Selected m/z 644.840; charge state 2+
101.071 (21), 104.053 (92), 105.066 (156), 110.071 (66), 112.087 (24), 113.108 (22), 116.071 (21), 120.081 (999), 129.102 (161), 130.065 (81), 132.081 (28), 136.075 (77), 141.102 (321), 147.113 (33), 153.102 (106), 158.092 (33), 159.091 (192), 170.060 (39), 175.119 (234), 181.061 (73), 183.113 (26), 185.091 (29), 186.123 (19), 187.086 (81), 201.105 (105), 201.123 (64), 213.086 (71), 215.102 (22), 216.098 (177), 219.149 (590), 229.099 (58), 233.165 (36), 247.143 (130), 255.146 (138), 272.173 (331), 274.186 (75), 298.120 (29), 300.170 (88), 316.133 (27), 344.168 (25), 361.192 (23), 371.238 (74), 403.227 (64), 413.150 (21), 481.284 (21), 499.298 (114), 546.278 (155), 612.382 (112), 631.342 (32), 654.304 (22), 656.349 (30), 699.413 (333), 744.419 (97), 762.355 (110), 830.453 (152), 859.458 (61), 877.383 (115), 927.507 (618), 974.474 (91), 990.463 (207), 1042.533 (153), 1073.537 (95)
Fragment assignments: 101.071 imm(Q), 104.053 imm(M), 112.087 imm(R-NH3), 120.081 imm(F), 158.092 y1-NH3, 175.119 y1, 183.113 SI-H2O internal, 185.091 DP-CO internal, 201.105 PM-CO internal, 201.123 SI internal, 213.086 DP internal, 215.102 VD internal, 219.149 a2, 229.099 PM internal, 247.143 b2, 255.146 y2-NH3, 272.173 y2, 298.120 PMS-H2O internal, 316.133 PMS internal, 371.238 y3, 481.284 y4-H2O, 499.298 y4, 612.382 y5, 699.413 y6, 830.453 y7, 927.507 y8, 1042.533 y9
ID: FVDPMSIQVPR
Est. probability: 99%
Modifications: none | Molecular formula: C58H93N15O16S | Cleavages seen: 9 of 10 | From protein: Murein DD-endopeptidase MepM and murein hydrolase activator NlpD, contain LysM domain (SAMN04488557_3659, A0A1I7NU91)
Apparently also in the isolation window: SQVDDLLDEVR (2+, m/z 644.82): 216.098 b2, 274.186 y2, 403.227 y3, 631.342 y5, 744.419 y6, 974.474 y8

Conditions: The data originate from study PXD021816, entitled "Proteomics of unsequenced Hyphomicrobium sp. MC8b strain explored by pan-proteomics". The sample analysed here came from Hyphomicrobium sp. MC8b. Recorded for this sample: strain: MC8b; material: cells; medium: mineral minimal medium; time: exponential phase; genome: PRJEB40967. Peptides were generated by digestion with trypsin. MS/MS acquired on Q Exactive HF.